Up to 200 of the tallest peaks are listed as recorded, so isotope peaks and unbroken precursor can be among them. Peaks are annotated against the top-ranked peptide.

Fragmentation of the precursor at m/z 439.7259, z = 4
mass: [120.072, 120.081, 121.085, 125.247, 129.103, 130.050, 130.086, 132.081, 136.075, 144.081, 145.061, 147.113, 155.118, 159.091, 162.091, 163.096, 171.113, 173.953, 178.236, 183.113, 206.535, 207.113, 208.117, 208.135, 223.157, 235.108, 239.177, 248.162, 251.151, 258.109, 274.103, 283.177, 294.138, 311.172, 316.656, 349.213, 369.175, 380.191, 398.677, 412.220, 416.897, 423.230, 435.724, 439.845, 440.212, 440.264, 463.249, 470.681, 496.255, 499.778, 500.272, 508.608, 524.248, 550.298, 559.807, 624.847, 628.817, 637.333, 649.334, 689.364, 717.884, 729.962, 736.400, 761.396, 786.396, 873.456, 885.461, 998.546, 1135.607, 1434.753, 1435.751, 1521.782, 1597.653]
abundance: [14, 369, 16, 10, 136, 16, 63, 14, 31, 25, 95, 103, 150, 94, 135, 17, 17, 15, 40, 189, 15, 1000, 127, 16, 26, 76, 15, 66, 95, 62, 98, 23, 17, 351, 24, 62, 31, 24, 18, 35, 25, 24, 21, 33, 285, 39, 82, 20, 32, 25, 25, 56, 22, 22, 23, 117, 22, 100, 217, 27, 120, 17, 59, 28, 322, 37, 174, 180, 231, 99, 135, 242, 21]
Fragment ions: immonium F at 120.081, immonium F iso1 at 121.085, y1-H2O at 129.103, y1-NH3 at 130.086, internal SG at 145.061, y1 at 147.113, immonium W at 159.091, a2 at 207.113, a2 iso1 at 208.117, internal LH-CO at 223.157, b2 at 235.108, y2 at 248.162, internal LH at 251.151, internal SGE at 274.103, y5-NH3²⁺ at 316.656, y3 at 349.213, internal ELH at 380.191, y10³⁺ at 416.897, y4 at 463.249, y8²⁺ at 499.778, y10²⁺ at 624.847, y5 at 649.334, y11²⁺ at 689.364, y12²⁺ at 717.884, y13²⁺ at 761.396, y6 at 786.396, y7 at 885.461, y8 at 998.546, y9 at 1135.607, y12 at 1434.753, y12 iso1 at 1435.751, y13 at 1521.782
Best candidate: SFSGELHLVHWNTTK - 0.99
Mods: none; Elemental formula: C80H118N22O23; Theoretical neutral mass: 1754.8740 Da; Share of listed intensity explained: 68%; Backbone bonds with an ion: 13 of 14; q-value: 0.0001; Order not shown by the fragments: S1-F2

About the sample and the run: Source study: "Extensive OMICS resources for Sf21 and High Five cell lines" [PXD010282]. Species listed for the study: Spodoptera frugiperda and Trichoplusia ni. Sample conditions: strain: High Five; material: cells; extract: tryptic peptides, high pH reversed-phase prefractionated; method: MaxQuant Andromeda peak list, HCD FTMS. Digestion: trypsin. Fragment m/z values are singly charged equivalents where a charge could be assigned, and as recorded otherwise.